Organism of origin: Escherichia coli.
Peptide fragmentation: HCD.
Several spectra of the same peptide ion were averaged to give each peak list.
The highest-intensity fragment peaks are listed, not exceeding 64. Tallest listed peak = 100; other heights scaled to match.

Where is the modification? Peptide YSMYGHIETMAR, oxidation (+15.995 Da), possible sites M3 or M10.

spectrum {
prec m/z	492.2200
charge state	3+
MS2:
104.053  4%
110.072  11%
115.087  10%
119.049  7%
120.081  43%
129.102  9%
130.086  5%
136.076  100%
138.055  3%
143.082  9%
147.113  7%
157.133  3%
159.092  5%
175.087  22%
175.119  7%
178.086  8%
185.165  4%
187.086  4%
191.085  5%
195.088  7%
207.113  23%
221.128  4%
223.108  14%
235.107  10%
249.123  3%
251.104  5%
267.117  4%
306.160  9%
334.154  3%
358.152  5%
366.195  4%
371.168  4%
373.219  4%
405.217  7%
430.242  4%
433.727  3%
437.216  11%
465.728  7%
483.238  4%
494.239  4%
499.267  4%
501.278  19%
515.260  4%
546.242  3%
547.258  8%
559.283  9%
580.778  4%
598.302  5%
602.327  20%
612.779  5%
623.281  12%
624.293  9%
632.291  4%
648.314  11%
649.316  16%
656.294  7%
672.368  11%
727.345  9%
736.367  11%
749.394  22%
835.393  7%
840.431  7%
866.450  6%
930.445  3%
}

y7++ at 437.216, y5 at 623.281 and y6 at 736.367 can be explained by M10 but not by M3. The site is M10, that is, YSMYGHIETM(+15.99)AR.

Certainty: 99%
Labelled peaks: Imm-M at 104.05; Imm-H at 110.07; Imm-Y at 136.08; y1 at 175.12; a2 at 223.11; b2 at 251.10; int YGH at 358.15; y7-CH4SO++ at 405.22; y4-CH4SO at 430.24; y8-CH4SO++ at 433.73; y7++ at 437.22; y8++ at 465.73; y4 at 494.24; y9-CH4SO++ at 515.26; y9++ at 547.26; y5-CH4SO at 559.28; y10-CH4SO++ at 580.78; y10++ at 612.78; y5 at 623.28; y11-CH4SO++ at 624.29; y11++ at 656.29; y6-CH4SO at 672.37; y6 at 736.37; y8-CH4SO at 866.45; y8 at 930.45